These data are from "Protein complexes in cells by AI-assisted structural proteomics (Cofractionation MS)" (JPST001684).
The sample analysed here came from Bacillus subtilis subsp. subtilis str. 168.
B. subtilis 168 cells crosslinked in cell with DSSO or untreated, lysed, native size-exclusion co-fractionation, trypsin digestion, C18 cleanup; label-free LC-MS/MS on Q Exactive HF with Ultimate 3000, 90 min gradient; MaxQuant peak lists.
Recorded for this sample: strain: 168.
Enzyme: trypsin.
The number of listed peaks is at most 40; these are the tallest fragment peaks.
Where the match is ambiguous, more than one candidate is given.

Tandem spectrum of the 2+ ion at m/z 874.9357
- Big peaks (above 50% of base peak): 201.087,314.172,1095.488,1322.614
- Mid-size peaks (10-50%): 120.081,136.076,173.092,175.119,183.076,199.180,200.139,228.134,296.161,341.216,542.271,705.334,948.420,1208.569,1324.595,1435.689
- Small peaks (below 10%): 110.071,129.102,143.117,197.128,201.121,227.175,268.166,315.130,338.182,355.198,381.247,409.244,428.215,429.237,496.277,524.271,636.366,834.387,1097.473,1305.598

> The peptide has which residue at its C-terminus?
Arginine (R).

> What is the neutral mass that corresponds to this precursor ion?
First m/z − 1.00728, then × 2: 1747.857 Da.

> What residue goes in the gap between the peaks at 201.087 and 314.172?
Between the peaks lies a gap of 113.085, matching leucine or isoleucine (L/I), for which the residue mass is 113.084.

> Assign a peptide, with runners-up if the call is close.
EALINLFNEYGFYR
Assignment confidence: 99%

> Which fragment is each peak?
F immonium (120.081) | Y immonium (136.076) | a2 (173.092) | y1 (175.119) | b2-18 (183.076) | internal LI-28 (199.180) | internal IN-28 (200.139) | b2 (201.087) | internal LI (227.175) | internal IN (228.134) | b3-18 (296.161) | b3 (314.172) | y2 (338.182) | internal LIN (341.216) | b4-18 (409.244) | b5-17 (524.271) | y4 (542.271) | b6-18 (636.366) | y5 (705.334) | y6 (834.387) | y7 (948.420) | y8 (1095.488) | y9 (1208.569) | y10-17 (1305.598) | y10 (1322.614) | y11 (1435.689)

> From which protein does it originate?
Phosphoglucomutase (pgcA, P18159), residues 442 to 455.

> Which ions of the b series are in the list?
b2 and b3.